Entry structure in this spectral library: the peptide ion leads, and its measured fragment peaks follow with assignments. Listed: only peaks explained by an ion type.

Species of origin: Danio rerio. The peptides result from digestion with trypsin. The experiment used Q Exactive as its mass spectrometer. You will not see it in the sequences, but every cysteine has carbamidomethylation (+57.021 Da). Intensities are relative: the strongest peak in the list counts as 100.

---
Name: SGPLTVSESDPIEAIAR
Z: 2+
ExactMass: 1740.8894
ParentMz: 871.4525
mz_array: [175.12, 242.11, 294.18, 312.19, 430.28, 438.23, 537.30, 769.46, 971.51, 1100.56, 1170.56, 1187.59, 1286.65, 1387.70]
intensity_array: [21, 26, 26, 11, 11, 19, 20, 85, 28, 20, 9, 100, 58, 31]
ion: ["y1", "b3", "internal PLT-H2O", "internal PLT", "y4", "b5-H2O", "b6-H2O", "y7", "y9", "y10", "y11-NH3", "y11", "y12", "y13"]
Certainty: 0.99

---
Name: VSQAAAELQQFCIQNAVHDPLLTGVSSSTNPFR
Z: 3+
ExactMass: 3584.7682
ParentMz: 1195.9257
mz_array: [287.13, 297.16, 315.17, 358.17, 386.20, 419.24, 457.24, 528.28, 657.31, 770.40, 808.40, 895.43, 949.49, 994.48, 1051.51, 1152.56, 1207.10, 1265.64, 1280.63, 1336.15, 1336.65, 1344.66, 1399.67, 1408.70, 1465.24, 1475.78, 1521.23, 1529.73, 1565.27, 1565.77, 1590.83, 1727.86, 1826.92, 2140.09]
intensity_array: [15, 17, 13, 19, 19, 11, 11, 14, 10, 9, 11, 26, 9, 10, 27, 42, 14, 15, 13, 11, 21, 11, 8, 15, 18, 100, 15, 16, 12, 29, 27, 35, 10, 8]
ion: ["internal SQA", "b3-H2O", "b3", "internal SQAA", "b4", "y3", "b5", "b6", "b7", "b8", "y7", "y8", "y18 2+", "y9", "y10", "y11", "y22 2+", "y12", "y23 2+", "y24-NH3 2+", "y24-NH3 2+ M+1", "y24 2+", "y25-H2O 2+", "y25 2+", "y26 2+", "y14", "y27-NH3 2+", "y27 2+", "y28 2+", "y28 2+ M+1", "y15", "y16", "y17", "y20"]
Certainty: 0.99

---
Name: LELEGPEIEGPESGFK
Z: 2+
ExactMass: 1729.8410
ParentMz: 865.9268
mz_array: [120.08, 129.10, 130.09, 147.11, 215.14, 225.12, 227.10, 243.13, 284.12, 300.15, 340.19, 351.20, 356.22, 372.17, 438.23, 595.28, 664.33, 721.35, 832.38, 833.39, 850.39, 963.47, 1075.50, 1092.51, 1189.57, 1228.58, 1246.59, 1358.61, 1375.64, 1488.71, 1489.72]
intensity_array: [20, 49, 10, 16, 37, 6, 13, 100, 12, 13, 6, 6, 17, 7, 15, 8, 18, 56, 7, 7, 38, 18, 5, 7, 34, 8, 49, 6, 17, 5, 8]
ion: ["imm(F)", "y1-H2O", "y1-NH3", "y1", "a2", "b2-H2O", "internal PE", "b2", "internal EGP", "internal LEG", "internal PEI", "y3", "b3", "internal ELE", "y4", "y11 2+", "y6", "y7", "y8-H2O", "y8-H2O M+1", "y8", "y9", "y10-NH3", "y10", "y11", "y12-H2O", "y12", "y13-NH3", "y13", "y14", "y14 M+1"]
Certainty: 0.99

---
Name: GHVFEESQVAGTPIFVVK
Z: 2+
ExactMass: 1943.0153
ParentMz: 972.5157
mz_array: [147.11, 195.09, 211.14, 217.08, 228.14, 246.18, 294.15, 441.22, 699.31, 702.45, 860.52, 914.39, 931.55, 1013.47, 1030.63, 1066.48, 1084.50]
intensity_array: [32, 100, 15, 11, 10, 13, 59, 20, 18, 40, 23, 24, 29, 23, 12, 12, 18]
ion: ["y1", "b2", "internal PI", "internal ES", "internal QV", "y2", "b3", "b4", "b6", "y6", "y8", "b8", "y9", "b9", "y10", "b10-H2O", "b10"]
Certainty: 0.99

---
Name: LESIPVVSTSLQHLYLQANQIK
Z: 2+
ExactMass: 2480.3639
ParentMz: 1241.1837
mz_array: [173.13, 197.13, 201.12, 215.14, 243.13, 260.19, 296.19, 312.15, 330.16, 397.24, 425.24, 502.29, 573.33, 684.36, 701.39, 814.48, 872.46, 922.01, 977.53, 1020.06, 1090.62, 1227.67, 1338.73, 1355.73, 1468.80, 1504.82, 1538.82, 1555.86, 1656.90, 1667.89, 1726.89, 1743.93, 1842.97, 2022.08, 2039.13]
intensity_array: [16, 37, 12, 20, 54, 10, 28, 89, 100, 23, 22, 21, 25, 9, 22, 35, 14, 13, 47, 95, 26, 40, 30, 17, 17, 11, 11, 22, 23, 14, 9, 59, 23, 11, 82]
ion: ["internal SI-CO", "internal PV", "internal SI", "a2", "b2", "y2", "internal PVV", "b3-H2O", "b3", "internal SIPV", "b4-H2O", "y4", "y5", "y6-NH3", "y6", "y7", "y15 2+", "y16 2+", "y8", "y18 2+", "y9", "y10", "y11-NH3", "y11", "y12", "b14", "y13-NH3", "y13", "y14", "b15", "y15-NH3", "y15", "y16", "y18-NH3", "y18"]
Certainty: 0.90